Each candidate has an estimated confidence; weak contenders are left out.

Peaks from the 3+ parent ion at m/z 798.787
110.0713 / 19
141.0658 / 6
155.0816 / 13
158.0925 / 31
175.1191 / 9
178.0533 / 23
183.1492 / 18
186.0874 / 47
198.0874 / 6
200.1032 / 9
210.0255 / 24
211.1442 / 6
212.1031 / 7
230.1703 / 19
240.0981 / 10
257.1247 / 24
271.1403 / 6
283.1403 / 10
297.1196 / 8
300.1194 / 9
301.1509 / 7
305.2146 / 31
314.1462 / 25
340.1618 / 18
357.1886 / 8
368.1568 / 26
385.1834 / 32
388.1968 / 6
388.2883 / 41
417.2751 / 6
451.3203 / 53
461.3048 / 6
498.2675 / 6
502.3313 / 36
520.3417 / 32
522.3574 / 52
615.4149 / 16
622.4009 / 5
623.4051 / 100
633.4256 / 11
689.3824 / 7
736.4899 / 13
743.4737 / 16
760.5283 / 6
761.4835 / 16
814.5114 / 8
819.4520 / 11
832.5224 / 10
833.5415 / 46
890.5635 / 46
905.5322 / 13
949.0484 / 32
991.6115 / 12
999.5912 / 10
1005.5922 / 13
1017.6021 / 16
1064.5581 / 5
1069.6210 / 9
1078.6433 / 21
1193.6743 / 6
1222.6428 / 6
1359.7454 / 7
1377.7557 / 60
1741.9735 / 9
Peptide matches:
#1 NAAGAISK(tmtpro)PSDSTGPITAK(tmtpro), confident
Formula: C91[13C]14H178N24[15N]4O34; Theoretical neutral mass: 2393.3411 Da; Bonds covered: 16 of 18; Source protein: Titin (Ttn, A2ASS6); Location: 25388-25406; Precursor neutral mass: 2393.339 Da; Residues whose order the peaks leave open: N1-A2, P9-S10
Ions assigned:
155.0816 int GP
158.0925 a2
183.1492 int PI-CO
186.0874 b2
200.1032 int AAG
211.1442 int PI
240.0981 b3-NH3
257.1247 b3
271.1403 int AAGA
297.1196 b4-NH3
300.1194 int PSD
305.2146 intact tag
314.1462 b4
357.1886 a5
368.1568 b5-NH3
385.1834 b5
417.2751 y5^2
451.3203 y1
498.2675 b6
502.3313 int SK(tmtpro)-H2O
520.3417 int SK(tmtpro)
522.3574 y2
615.4149 int ISK(tmtpro)-H2O
623.4051 y3
633.4256 int ISK(tmtpro)
689.3824 y11^2
736.4899 y4
833.5415 y5
890.5635 y6
905.5322 y12^2
949.0484 y13^2
991.6115 y7
999.5912 b8-H2O
1005.5922 y14^2
1017.6021 b8
1069.6210 y16^2
1078.6433 y8
1193.6743 y9
1359.7454 y11-H2O
1377.7557 y11

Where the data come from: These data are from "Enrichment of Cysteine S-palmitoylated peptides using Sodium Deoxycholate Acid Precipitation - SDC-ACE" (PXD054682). The study's record names Acyrthosiphon pisum and Mus musculus. Carbonate membrane enrichment, NEM blocking of free cysteines, Lys-C/trypsin digestion, TMTpro labelling, SDC acid precipitation, DTT de-palmitoylation and iodoacetamide alkylation, high-pH RP fractionation into 20 fractions; nanoLC C18, Orbitrap Exploris 480, HCD. Sample details: material: tissue membrane protein fraction (pooled TMT mix of six tissues); tmt channels: kidney, heart, brain, liver, brown adipose tissue, white adipose tissue (2 replicates each), tissue mixture; extract: SDC-ACE enriched de-palmitoylated peptides; method: TMTpro labelling, high pH RP fractionation, Orbitrap Exploris 480, HCD; fraction: high pH fraction 04. Peptides were generated by digestion with trypsin. Fragmented by HCD.